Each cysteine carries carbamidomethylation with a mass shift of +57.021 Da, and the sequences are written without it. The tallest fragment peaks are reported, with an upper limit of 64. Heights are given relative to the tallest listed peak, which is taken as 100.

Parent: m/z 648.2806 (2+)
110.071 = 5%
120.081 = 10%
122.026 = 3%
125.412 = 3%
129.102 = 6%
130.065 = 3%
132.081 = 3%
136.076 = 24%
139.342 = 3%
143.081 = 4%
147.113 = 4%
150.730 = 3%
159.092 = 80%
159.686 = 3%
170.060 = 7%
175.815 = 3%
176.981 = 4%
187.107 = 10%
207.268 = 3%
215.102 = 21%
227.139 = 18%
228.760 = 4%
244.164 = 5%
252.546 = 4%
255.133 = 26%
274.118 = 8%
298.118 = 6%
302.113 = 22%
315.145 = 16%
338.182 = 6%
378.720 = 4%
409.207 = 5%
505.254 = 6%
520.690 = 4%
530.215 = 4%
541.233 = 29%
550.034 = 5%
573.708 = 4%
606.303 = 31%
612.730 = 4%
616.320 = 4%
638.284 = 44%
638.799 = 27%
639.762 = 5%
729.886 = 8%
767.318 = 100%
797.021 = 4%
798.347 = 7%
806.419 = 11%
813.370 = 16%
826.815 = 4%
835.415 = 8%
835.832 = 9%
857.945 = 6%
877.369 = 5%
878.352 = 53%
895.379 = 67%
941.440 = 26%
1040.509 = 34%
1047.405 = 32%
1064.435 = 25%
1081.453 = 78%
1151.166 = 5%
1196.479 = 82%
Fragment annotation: 767.32 is y6+ | 1196.48 is y9+ | 159.09 is imm. W | 1081.45 is y8+ | 895.38 is y7+ | 878.35 is y7-NH3+ | 541.23 is y8++ | 1064.44 is y8-NH3+ | 302.11 is internal DW | 215.10 is b2+ | 315.15 is internal WQ | 120.08 is imm. F | 187.11 is a2+ | 274.12 is internal DW-CO | 129.10 is y1-H2O+ | 877.37 is y7-H2O+ | 409.21 is y3+ | 639.76 is precursor-NH3++ | 147.11 is y1+
Candidate: VDWQENDFS[+27.9949]K
Confidence: 90%
Mods: formylation on S9
Elemental formula: C57H78N14O21
Calculated monoisotopic mass: 1294.5466 Da
Precursor mass error: +0.0 ppm
Bonds covered: 6 of 9
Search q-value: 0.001
Precursor neutral mass: 1294.547 Da
Residues the ladder does not order: E5-D7, F8-S9

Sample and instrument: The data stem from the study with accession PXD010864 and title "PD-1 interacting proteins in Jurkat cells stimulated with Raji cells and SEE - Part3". This sample is of Homo sapiens origin. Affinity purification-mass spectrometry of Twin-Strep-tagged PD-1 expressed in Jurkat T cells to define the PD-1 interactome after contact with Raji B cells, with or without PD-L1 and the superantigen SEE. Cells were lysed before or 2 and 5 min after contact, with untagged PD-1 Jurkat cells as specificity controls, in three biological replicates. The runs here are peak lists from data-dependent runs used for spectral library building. Conditions of this sample: strain: Jurkat T cells with Raji B cells; material: cell lysate; extract: Strep-Tactin affinity purification of PD-1 complexes. Digestion enzyme: trypsin. The instrument was Orbitrap Fusion Lumos. Where isotope peaks gave a fragment's charge, it was converted to its singly charged m/z.